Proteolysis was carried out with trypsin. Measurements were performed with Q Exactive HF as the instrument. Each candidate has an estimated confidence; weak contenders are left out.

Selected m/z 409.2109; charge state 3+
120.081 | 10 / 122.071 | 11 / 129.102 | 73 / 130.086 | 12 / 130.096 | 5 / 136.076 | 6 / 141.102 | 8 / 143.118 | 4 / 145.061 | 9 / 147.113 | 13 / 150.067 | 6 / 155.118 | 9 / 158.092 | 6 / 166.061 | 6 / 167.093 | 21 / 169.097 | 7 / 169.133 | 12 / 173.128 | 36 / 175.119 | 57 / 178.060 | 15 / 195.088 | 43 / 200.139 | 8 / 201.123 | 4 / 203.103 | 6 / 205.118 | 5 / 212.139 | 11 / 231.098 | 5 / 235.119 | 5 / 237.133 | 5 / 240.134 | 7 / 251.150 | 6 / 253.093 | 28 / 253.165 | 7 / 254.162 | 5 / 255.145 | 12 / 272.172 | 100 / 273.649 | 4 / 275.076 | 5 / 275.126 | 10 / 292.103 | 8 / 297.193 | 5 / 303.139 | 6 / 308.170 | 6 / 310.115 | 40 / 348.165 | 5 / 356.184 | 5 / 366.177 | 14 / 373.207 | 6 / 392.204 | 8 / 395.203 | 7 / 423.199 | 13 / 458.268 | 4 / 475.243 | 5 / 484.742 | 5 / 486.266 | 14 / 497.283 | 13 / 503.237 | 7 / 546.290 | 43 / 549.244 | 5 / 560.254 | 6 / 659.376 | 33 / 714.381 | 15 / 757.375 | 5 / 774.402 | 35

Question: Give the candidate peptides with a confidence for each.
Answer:
  GSLGHDIHHPR (0.99)

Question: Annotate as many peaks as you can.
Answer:
175.119  y(1)
272.172  y(2)
205.118  y(3)^2
546.290  y(4)
273.649  y(4)^2
659.376  y(5)
774.402  y(6)
484.742  y(8)^2
145.061  b(2)
158.092  y(1)-NH3
254.162  y(2)-H2O
255.145  y(2)-NH3
392.204  y(3)-NH3
757.375  y(6)-NH3
240.134  b(3)-H2O
549.244  b(6)-H2O
275.126  b(6)-H2O^2
308.170  int LGH
310.115  int GHD
366.177  int HDI
395.203  int SLGH
423.199  int LGHD
503.237  int HDIH